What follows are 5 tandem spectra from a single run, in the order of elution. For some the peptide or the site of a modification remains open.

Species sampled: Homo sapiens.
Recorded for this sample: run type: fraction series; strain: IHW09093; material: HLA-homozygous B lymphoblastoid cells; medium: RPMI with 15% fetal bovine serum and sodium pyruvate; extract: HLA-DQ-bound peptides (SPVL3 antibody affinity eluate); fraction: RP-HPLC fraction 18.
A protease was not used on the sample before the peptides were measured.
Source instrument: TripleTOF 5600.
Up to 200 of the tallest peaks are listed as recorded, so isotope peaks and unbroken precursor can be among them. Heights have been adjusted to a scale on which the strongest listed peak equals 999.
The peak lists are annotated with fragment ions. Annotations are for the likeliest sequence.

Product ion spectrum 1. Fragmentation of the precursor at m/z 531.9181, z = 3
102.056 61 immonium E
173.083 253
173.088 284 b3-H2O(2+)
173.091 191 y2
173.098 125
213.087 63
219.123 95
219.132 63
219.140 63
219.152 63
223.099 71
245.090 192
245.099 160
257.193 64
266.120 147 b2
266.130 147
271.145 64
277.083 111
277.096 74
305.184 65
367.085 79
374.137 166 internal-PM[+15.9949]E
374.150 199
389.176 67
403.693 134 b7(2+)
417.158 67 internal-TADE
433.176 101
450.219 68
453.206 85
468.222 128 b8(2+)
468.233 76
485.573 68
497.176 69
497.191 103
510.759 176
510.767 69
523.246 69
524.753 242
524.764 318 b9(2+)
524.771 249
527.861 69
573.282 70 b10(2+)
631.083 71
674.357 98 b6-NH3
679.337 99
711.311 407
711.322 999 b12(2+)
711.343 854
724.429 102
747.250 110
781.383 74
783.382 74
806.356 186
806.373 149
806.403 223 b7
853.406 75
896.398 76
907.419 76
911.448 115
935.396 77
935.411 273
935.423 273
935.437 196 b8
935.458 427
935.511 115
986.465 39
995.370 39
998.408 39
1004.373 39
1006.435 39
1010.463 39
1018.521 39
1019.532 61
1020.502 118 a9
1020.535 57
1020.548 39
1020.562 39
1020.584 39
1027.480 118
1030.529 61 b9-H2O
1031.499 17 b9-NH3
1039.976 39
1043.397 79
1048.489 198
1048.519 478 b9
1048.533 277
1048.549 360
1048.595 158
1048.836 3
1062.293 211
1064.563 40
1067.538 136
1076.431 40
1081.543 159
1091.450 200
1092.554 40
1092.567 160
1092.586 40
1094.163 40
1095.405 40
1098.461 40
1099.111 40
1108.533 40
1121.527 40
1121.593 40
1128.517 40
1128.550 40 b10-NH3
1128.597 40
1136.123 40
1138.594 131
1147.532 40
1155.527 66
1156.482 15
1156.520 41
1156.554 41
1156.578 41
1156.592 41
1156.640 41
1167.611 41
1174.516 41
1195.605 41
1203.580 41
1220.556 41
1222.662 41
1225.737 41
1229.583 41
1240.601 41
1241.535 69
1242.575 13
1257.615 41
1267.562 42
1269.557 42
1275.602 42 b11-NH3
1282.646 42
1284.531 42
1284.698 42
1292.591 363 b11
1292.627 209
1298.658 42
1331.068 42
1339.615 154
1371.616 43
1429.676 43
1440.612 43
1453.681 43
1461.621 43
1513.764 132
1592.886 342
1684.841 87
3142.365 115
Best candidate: HQPRTADEIPM[+15.9949]EPG
Confidence: 0.99
Elemental formula: C66H104N20O24S
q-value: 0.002
Measured neutral mass: 1592.732 Da

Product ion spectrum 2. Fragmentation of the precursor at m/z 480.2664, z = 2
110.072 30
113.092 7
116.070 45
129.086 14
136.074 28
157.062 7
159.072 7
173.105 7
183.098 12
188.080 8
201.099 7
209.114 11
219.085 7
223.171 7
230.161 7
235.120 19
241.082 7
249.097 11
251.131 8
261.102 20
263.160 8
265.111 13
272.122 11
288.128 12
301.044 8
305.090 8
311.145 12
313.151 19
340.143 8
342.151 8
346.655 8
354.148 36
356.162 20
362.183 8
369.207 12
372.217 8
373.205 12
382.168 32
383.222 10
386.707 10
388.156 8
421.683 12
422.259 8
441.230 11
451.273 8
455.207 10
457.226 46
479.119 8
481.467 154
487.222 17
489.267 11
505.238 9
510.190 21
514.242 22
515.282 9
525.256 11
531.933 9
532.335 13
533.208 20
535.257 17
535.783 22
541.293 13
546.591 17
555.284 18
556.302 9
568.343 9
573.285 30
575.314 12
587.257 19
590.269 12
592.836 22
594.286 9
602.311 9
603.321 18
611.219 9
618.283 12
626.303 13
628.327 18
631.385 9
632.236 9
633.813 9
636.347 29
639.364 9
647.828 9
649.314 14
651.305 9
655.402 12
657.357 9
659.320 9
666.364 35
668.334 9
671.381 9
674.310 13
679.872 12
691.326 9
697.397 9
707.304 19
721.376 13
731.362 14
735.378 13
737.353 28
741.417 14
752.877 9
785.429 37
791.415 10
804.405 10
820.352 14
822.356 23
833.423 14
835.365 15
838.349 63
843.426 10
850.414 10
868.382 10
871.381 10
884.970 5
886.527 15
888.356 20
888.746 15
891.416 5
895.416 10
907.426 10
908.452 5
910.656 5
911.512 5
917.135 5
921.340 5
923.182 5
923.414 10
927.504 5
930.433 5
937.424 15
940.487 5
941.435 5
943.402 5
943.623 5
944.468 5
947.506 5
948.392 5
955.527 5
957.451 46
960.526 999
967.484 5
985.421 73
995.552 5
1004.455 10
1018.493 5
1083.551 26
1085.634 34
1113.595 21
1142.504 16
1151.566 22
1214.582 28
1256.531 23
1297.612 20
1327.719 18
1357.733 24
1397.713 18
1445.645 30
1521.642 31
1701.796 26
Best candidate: unassigned
Measured neutral mass: 958.518 Da

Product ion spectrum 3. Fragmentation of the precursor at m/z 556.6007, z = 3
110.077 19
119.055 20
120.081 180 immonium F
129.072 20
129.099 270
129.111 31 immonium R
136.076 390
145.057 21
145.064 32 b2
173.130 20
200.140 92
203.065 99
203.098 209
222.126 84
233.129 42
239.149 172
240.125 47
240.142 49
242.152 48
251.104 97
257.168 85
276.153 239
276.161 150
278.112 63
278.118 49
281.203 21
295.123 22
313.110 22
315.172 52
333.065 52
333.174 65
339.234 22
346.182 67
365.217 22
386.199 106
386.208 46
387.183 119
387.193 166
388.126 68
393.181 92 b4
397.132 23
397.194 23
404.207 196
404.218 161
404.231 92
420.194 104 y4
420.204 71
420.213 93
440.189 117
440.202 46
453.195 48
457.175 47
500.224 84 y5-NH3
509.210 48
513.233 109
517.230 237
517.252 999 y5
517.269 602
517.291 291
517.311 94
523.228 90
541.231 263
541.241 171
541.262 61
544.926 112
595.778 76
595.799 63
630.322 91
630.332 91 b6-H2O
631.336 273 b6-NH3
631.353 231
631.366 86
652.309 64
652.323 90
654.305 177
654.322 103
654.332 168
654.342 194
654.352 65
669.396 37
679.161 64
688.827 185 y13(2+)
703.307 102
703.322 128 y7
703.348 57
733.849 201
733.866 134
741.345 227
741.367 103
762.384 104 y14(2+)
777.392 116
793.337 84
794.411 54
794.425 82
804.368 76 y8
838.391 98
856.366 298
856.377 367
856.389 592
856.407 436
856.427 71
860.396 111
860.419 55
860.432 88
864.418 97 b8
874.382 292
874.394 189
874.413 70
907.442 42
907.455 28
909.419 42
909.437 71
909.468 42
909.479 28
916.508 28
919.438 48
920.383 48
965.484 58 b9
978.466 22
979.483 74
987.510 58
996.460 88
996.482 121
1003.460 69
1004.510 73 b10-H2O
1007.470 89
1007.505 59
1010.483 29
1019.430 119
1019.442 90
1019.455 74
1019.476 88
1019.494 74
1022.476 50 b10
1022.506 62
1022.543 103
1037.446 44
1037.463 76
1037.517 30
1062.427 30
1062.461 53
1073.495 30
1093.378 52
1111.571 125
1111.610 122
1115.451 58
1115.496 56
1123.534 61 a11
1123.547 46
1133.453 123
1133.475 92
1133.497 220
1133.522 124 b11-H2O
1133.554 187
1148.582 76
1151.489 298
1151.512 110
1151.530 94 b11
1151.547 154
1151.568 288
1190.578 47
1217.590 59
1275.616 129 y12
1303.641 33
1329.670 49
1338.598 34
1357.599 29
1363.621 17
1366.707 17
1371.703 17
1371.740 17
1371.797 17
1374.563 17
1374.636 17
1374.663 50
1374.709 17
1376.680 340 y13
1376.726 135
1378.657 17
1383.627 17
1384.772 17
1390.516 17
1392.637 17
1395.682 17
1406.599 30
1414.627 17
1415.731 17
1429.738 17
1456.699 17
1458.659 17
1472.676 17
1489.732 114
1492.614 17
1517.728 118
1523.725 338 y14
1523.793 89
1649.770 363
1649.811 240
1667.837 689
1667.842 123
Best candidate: GSFTVRTDTGEPMGRG
Confidence: 0.90
Elemental formula: C68H110N22O25S
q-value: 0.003
Measured neutral mass: 1666.780 Da

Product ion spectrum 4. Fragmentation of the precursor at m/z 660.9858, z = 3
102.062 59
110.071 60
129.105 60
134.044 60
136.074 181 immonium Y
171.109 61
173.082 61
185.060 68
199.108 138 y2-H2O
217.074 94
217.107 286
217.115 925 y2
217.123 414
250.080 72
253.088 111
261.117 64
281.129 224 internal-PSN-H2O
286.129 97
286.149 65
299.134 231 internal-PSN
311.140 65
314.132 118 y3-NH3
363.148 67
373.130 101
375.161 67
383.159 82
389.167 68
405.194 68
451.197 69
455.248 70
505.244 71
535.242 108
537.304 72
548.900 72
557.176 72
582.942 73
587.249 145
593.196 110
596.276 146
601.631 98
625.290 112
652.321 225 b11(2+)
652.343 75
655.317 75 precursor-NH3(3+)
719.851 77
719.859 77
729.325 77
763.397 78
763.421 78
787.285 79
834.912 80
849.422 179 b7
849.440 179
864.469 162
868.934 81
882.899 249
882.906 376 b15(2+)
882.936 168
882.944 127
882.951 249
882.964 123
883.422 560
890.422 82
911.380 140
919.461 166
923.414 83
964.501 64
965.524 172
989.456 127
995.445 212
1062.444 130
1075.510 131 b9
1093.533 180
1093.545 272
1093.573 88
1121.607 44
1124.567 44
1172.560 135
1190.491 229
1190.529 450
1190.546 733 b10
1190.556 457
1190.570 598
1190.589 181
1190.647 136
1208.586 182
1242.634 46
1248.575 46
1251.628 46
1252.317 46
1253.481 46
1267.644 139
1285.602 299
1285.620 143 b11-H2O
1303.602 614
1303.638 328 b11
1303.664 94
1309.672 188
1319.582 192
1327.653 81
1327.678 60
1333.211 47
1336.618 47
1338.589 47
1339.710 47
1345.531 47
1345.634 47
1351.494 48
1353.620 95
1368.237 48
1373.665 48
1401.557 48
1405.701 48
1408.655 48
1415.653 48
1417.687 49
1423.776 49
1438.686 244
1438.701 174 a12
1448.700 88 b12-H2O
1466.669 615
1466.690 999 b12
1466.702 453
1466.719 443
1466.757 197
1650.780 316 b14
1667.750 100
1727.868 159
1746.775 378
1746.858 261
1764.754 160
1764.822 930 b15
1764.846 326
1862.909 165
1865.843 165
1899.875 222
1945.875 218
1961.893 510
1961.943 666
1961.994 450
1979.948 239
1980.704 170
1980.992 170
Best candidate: KGEYRTNPEDIYPSNPT
Confidence: 0.90
Elemental formula: C86H129N23O31
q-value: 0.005
Measured neutral mass: 1979.936 Da

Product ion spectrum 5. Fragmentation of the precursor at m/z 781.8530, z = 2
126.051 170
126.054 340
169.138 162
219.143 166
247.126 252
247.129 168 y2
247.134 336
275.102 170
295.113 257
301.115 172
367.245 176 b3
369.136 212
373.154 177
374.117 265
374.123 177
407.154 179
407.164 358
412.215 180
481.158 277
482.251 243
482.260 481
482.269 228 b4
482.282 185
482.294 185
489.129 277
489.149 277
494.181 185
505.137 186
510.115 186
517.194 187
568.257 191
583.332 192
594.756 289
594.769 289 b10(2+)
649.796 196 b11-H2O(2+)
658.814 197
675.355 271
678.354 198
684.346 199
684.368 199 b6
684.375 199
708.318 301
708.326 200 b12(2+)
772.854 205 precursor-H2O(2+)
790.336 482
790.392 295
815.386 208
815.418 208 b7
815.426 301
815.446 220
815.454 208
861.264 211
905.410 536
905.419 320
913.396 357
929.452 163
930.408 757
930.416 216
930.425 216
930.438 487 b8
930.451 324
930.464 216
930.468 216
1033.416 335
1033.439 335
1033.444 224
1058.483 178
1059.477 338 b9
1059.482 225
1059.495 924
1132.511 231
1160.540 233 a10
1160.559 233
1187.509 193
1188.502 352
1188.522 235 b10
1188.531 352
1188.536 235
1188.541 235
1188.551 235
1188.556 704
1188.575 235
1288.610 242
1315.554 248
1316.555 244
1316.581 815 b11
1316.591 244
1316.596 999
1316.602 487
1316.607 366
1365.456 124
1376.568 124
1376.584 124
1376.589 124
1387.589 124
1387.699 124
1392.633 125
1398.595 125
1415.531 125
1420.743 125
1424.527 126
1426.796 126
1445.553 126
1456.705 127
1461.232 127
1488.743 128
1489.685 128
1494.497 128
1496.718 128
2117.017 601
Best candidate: RPIDTTMDEEQVE
Confidence: 0.99
Elemental formula: C63H103N17O27S
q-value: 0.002
Measured neutral mass: 1561.691 Da